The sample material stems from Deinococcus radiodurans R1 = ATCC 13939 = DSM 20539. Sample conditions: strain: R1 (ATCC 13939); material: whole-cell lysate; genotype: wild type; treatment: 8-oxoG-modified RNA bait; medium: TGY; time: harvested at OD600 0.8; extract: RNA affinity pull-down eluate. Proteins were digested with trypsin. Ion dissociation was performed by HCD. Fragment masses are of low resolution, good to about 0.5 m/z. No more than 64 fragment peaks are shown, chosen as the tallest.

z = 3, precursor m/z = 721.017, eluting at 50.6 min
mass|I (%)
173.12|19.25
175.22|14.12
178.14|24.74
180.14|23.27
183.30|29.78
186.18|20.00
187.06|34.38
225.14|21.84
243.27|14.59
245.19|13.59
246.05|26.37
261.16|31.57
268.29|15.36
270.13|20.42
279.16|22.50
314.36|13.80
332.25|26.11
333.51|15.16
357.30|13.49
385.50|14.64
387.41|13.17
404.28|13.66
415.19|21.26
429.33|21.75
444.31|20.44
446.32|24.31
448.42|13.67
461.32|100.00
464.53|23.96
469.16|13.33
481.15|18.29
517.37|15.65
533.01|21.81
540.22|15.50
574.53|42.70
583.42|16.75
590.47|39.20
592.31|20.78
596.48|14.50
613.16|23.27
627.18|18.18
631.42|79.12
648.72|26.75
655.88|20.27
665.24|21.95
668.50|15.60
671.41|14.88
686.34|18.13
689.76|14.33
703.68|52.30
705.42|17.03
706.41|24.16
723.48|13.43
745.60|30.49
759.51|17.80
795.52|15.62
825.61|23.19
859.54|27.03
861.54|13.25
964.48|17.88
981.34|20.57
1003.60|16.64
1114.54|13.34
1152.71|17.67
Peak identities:
y4	461.32
y6	631.42
y5	574.53
y8	859.54
y19 2+	981.34
b5	444.31
a2	173.12
y15 2+	795.52
y1	175.22
b4	387.41
Possible sequences:
* LSSVGQGKDEN[Deamidated]GEDLGLTNAR | 0.75